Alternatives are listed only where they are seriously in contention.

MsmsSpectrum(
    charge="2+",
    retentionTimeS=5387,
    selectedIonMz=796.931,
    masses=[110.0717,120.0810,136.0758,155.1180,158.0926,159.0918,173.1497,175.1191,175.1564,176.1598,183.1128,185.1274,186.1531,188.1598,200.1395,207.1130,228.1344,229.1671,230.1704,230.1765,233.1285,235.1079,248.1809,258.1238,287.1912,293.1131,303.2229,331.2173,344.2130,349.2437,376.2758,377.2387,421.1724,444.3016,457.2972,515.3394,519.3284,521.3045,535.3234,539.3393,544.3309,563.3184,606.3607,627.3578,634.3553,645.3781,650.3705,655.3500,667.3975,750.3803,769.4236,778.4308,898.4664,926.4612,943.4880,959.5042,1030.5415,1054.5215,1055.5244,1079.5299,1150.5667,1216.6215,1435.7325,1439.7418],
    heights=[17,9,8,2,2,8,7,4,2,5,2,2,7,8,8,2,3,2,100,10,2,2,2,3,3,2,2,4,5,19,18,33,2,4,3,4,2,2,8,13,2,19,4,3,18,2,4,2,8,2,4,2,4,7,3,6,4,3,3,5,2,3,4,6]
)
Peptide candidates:
  [+229.1629]-FWAYEQYK[+229.1629]: 0.99
Molecular formula: C73[13C]8H111N13[15N]2O18 | Cleavages seen: 6 of 7 | Taxon: Homo sapiens | Neutral mass: 1591.847 Da | Residues the ladder does not order: Y4-E5
Explained peaks: y1 +K[+229.1629] (376.28) | y2 +Y (539.34) | y3 +Q (667.40) | y5 +YE (959.50) | y6 +A (1030.54) | y7 +W (1216.62) | b1 +[+229.1629]-F (377.24) | b2 +W (563.32) | b3 +A (634.36) | b5 +YE (926.46) | b6 +Q (1054.52) | y3-NH3 (650.37) | y4-H2O (778.43) | a1 (349.24) | a2 (535.32) | a3 (606.36) | a5 (898.47) | AY-CO internal (207.11) | AY internal (235.11) | WA internal (258.12) | YE internal (293.11) | YEQ internal (421.17) | imm F (120.08) | imm Y (136.08) | imm W (159.09) | cleaved tag (230.17) | b6 M+1 (1055.52)

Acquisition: The sample comes from Homo sapiens. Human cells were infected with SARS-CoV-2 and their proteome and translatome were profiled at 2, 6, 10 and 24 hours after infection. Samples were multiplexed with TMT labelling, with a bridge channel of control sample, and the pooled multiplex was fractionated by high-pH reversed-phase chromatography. Conditions of this sample: run type: fraction series; material: cells; fraction: 7. The protease used was trypsin. Instrument = Q Exactive HF; fragmentation = HCD.